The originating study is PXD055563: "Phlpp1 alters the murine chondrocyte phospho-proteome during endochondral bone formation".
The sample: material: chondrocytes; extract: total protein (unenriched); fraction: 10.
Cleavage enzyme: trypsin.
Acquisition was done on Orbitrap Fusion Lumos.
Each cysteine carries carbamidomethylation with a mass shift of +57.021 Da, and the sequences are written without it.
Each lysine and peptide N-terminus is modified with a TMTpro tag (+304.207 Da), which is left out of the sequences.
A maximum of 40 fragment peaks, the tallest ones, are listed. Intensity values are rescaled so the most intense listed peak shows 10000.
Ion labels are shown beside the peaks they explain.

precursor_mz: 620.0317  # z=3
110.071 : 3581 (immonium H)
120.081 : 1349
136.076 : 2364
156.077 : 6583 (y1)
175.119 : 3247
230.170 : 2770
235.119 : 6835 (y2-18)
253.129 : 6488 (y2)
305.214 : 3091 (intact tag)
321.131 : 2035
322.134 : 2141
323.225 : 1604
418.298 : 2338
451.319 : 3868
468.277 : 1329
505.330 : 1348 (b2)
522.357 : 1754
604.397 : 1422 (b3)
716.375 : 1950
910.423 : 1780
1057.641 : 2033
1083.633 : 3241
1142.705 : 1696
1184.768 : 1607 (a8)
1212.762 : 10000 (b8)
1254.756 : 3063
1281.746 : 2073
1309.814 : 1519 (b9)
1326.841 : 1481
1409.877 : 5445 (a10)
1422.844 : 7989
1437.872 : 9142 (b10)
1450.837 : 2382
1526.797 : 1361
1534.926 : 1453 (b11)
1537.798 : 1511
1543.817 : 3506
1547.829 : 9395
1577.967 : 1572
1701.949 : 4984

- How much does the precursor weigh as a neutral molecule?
  Multiplying (m/z − 1.00728) by 3 gives a neutral mass of 1857.073 Da.

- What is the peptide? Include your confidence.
  SIVIRPLEPQPAPH, 98%

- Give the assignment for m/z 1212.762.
  m/z: 1212.762 | Ion: b8 | Description: the first 8 residues (SIVIRPLE), charge 1+

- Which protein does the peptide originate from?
  116 kDa U5 small nuclear ribonucleoprotein component (Eftud2, O08810), residues 914 to 927.

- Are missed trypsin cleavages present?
  There are none.

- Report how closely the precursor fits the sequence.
  Since the calculated m/z is 620.0338, the error works out to -3.5 ppm.